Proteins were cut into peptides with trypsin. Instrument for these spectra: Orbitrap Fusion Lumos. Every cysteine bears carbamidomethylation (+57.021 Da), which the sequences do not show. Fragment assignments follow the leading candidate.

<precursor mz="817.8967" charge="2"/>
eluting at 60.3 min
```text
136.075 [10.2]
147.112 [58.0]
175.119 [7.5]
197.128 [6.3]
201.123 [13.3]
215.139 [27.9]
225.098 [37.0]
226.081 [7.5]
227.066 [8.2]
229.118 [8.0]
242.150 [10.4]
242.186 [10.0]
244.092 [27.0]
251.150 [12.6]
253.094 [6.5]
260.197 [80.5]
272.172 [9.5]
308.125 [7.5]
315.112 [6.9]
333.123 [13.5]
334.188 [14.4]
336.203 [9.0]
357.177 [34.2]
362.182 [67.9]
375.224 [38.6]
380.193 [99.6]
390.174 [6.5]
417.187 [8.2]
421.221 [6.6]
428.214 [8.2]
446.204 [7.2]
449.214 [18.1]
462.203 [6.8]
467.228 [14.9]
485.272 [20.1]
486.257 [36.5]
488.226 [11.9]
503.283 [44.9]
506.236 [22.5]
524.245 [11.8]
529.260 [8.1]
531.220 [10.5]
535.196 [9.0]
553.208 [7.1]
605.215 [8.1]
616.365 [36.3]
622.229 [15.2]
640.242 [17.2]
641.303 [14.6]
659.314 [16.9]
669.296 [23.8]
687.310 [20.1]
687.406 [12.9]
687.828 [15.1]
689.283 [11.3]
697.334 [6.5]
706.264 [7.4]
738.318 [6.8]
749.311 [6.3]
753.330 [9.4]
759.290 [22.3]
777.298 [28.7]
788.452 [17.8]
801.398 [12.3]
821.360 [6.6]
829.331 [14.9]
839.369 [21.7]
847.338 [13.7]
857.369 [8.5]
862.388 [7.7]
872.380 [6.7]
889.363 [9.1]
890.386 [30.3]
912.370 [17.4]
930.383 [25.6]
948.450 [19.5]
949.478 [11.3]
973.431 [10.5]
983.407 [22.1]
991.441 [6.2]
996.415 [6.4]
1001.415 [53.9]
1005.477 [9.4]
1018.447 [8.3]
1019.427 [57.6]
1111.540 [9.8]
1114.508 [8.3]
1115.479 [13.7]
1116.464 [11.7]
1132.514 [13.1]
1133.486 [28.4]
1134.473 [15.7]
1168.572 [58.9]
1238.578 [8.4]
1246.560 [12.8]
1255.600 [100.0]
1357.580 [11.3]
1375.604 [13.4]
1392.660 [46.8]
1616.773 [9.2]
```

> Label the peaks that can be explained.
imm. Y	136.075
y(1)	147.112
DL-CO internal	201.123
a(2)	215.139
HS internal	225.098
DL internal	229.118
IQ internal	242.150
y(2)-H2O	242.186
QD internal	244.092
LH internal	251.150
y(2)	260.197
SGY internal	308.125
CTA-H2O internal	315.112
CTA internal	333.123
IQD internal	357.177
b(3)-H2O	362.182
y(3)	375.224
b(3)	380.193
AIQD internal	428.214
CTAI internal	446.204
b(4)-H2O	449.214
b(4)	467.228
y(4)-H2O	485.272
y(4)-NH3	486.257
y(4)	503.283
b(5)-H2O	506.236
b(5)	524.245
y(5)	616.365
a(6)	659.314
b(6)-H2O	669.296
b(6)	687.310
y(6)	687.406
y(12)-H2O++	687.828
y(7)	788.452
b(7)-H2O	829.331
b(7)	847.338
b(8)-H2O	930.383
b(9)-H2O	1001.415
b(9)	1019.427
y(9)	1111.540
b(10)-H2O	1114.508
b(10)	1132.514
y(10)	1168.572
y(11)-NH3	1238.578
y(11)	1255.600
b(12)-H2O	1357.580
b(12)	1375.604
y(12)	1392.660

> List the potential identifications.
ELHSGYCTAIQDLK, probability 0.99